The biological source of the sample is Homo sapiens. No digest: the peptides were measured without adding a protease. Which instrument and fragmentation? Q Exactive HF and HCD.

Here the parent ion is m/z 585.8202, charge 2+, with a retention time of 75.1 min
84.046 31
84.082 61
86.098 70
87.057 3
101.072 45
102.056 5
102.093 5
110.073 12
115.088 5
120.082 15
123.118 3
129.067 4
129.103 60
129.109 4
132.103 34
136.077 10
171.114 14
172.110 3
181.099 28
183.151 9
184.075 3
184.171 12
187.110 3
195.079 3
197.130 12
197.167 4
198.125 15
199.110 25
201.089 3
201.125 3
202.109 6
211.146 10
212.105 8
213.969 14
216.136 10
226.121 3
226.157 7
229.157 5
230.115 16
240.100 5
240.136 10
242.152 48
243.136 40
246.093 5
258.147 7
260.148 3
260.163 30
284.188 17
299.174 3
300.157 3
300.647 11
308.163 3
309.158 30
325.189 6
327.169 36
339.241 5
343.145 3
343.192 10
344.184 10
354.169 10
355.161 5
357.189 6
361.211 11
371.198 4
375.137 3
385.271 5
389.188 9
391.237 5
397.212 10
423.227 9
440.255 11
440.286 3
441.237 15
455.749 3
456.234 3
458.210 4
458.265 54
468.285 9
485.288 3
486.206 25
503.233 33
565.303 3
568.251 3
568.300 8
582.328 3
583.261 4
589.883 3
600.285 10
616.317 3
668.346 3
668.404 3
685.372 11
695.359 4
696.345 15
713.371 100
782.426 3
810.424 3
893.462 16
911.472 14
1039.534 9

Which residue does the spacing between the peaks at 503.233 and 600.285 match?
The gap amounts to 97.052; the matching residue is proline (P) at residue mass 97.053.

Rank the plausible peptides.
* KEMNPLPTQL - 99%

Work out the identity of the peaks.
132.103 is y1 | 260.163 is y2 | 361.211 is y3 | 458.265 is y4 | 668.404 is y6 | 258.147 is b2 | 389.188 is b3 | 503.233 is b4 | 600.285 is b5 | 300.647 is b5(2+) | 713.371 is b6 | 357.189 is b6(2+) | 810.424 is b7 | 911.472 is b8 | 1039.534 is b9 | 242.152 is y2-H2O | 243.136 is y2-NH3 | 344.184 is y3-NH3 | 440.255 is y4-H2O | 441.237 is y4-NH3 | 240.136 is b2-H2O | 486.206 is b4-NH3 | 583.261 is b5-NH3 | 695.359 is b6-H2O | 696.345 is b6-NH3 | 893.462 is b8-H2O | 685.372 is a6 | 782.426 is a7 | 171.114 is PT-CO internal | 181.099 is PT-H2O internal | 183.151 is PL-CO internal | 199.110 is PT internal | 211.146 is PL internal | 212.105 is NP internal | 230.115 is TQ internal | 246.093 is MN internal | 309.158 is PTQ-H2O internal | 325.189 is NPL internal | 327.169 is PTQ internal | 343.145 is MNP internal | 375.137 is EMN internal | 456.234 is MNPL internal | 84.046 is imm E-H2O | 84.082 is imm K-NH3 | 86.098 is imm L/I | 87.057 is imm N | 101.072 is imm Q | 102.056 is imm E

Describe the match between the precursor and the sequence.
Theoretical m/z 585.8130; mass error +12.3 ppm.

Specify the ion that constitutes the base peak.
The ion observed at m/z 713.371 is b6. It represents the first 6 residues (KEMNPL), charge 1+.

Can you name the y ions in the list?
y1, y2, y3, y4 and y6.